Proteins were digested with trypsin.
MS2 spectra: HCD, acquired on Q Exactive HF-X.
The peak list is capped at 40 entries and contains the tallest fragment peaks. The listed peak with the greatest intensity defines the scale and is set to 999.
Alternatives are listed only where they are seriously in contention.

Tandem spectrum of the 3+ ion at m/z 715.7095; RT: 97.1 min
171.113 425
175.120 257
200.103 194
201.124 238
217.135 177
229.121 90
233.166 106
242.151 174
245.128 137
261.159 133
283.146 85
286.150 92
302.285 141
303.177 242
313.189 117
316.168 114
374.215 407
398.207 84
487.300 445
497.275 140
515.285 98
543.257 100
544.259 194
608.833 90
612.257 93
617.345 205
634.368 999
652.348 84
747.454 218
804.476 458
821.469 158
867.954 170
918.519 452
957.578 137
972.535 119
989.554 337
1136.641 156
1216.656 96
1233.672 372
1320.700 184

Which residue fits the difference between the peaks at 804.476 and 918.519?
The residue matching the gap of 114.043 is asparagine (N), residue mass 114.043.

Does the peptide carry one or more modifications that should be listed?
No, none.

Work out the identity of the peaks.
m/z 175.120: y1 +R
m/z 303.177: y3 +GA
m/z 374.215: y4 +A
m/z 487.300: y5 +L
m/z 634.368: y6 +F
m/z 747.454: y7 +L
m/z 804.476: y8 +G
m/z 918.519: y9 +N
m/z 989.554: y10 +A
m/z 1233.672: y12 +PF
m/z 617.345: y12++
m/z 1320.700: y13 +S
m/z 171.113: b2 +AV
m/z 242.151: b3 +A
m/z 515.285: b6 +SSV
m/z 286.150: y3-NH3
m/z 972.535: y10-NH3
m/z 1216.656: y12-NH3
m/z 608.833: y12-NH3++
m/z 652.348: y13-NH3++
m/z 398.207: b5-H2O
m/z 497.275: b6-H2O
m/z 200.103: internal-AGA
m/z 217.135: internal-PF-CO
m/z 233.166: internal-LF-CO
m/z 245.128: internal-PF
m/z 261.159: internal-LF
m/z 313.189: internal-LAGA
m/z 316.168: internal-PFA

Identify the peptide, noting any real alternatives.
AVASSVFYSPFANGLFLAGAR - 99%

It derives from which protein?
Uncharacterized protein (Esi_0044_0107, D8LNF3), residues 10 to 30.

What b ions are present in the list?
b2, b3 and b6.